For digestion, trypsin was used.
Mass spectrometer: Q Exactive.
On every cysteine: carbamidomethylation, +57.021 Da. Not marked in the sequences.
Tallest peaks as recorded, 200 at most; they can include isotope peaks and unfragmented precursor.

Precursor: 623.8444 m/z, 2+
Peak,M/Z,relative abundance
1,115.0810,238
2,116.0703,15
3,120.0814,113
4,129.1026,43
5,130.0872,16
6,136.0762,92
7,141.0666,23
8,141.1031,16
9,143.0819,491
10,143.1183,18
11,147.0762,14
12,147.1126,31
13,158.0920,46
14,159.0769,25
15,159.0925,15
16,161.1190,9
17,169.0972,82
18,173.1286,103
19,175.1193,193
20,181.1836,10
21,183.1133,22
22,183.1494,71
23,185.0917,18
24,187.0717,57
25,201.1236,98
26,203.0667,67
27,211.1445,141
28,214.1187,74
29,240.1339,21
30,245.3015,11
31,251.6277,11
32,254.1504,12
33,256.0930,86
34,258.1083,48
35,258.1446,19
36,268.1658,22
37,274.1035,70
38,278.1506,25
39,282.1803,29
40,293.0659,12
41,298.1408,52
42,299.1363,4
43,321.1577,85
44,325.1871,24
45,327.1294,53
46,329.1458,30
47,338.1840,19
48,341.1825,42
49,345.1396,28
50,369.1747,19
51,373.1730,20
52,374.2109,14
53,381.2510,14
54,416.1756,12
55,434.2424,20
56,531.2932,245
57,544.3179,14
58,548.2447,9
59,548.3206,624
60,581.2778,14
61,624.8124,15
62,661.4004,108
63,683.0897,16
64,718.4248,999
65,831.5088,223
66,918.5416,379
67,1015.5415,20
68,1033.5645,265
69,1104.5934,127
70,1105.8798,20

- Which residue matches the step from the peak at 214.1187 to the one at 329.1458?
  The gap equals 115.0271 and corresponds to aspartate (D), which has a residue mass of 115.0269.

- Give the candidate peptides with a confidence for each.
  AAADSLGLPLYR (almost certain)

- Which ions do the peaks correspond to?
  y6 at 718.42, y4 at 548.32, b2 at 143.08, y8 at 918.54, y9 at 1033.56, y4-NH3 at 531.29, y7 at 831.51, y1 at 175.12, internal LP at 211.14, y10 at 1104.59, y5 at 661.40, internal SL-CO at 173.13, internal SL at 201.12, imm. Y at 136.08, internal ADS-H2O at 256.09, y2-NH3 at 321.16, b3 at 214.12, internal LP-CO at 183.15, internal ADS at 274.10, internal DS at 203.07, internal AD at 187.07, internal AAD at 258.11, y1-NH3 at 158.09, b4 at 329.15, internal AADS at 345.14, internal AD-CO at 159.08, internal GLP at 268.17, internal SL-H2O at 183.11, internal SLG-H2O at 240.13, y3-NH3 at 434.24, internal DSLG at 373.17, y9-H2O at 1015.54, internal SLG at 258.14, y2 at 338.18, internal LGLP at 381.25, b5 at 416.18